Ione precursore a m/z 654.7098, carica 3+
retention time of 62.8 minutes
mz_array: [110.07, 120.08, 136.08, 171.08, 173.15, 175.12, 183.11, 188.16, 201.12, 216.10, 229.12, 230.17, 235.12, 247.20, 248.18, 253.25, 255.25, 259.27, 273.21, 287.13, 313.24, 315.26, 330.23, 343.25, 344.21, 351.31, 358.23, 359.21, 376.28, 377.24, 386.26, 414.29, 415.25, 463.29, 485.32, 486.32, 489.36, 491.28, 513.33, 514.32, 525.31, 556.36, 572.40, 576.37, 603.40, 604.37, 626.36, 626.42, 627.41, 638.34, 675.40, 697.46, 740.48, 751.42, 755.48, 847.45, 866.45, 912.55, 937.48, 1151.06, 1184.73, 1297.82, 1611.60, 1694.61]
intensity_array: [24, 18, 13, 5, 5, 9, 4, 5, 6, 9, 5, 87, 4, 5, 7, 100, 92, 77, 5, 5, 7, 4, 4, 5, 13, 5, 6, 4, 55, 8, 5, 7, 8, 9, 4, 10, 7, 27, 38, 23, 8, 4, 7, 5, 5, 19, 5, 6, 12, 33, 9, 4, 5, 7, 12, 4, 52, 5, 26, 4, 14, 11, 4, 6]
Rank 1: (tmt)-TSGYLDALSQAIHK(tmt), near certain
Theoretical neutral mass: 1961.0988 Da
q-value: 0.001
Source protein: Uncharacterized protein (KIW84_075956, A0A9D4VXT3)
Protein positions: 10-23
Protein's organism: Pisum sativum
Precursor neutral mass: 1961.108 Da
Residues the ladder does not order: T1-Y4, S9-Q10
Identified fragments: 230.17 [tag ion], 376.28 [y1], 866.45 [b6], 513.33 [y2], 638.34 [b4], 937.48 [b7], 110.07 [Imm-H], 136.08 [Imm-Y], 751.42 [b5], 626.42 [y3], 287.13 [int(SQA)], 912.55 [y6], 697.46 [y4]

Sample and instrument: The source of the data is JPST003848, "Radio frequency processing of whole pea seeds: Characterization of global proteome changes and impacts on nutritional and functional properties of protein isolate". The sample material stems from Lathyrus oleraceus subsp. oleraceus. Sample details: material: seed protein isolate. Peptides were produced with trypsin as the protease. MS/MS acquired on Q Exactive.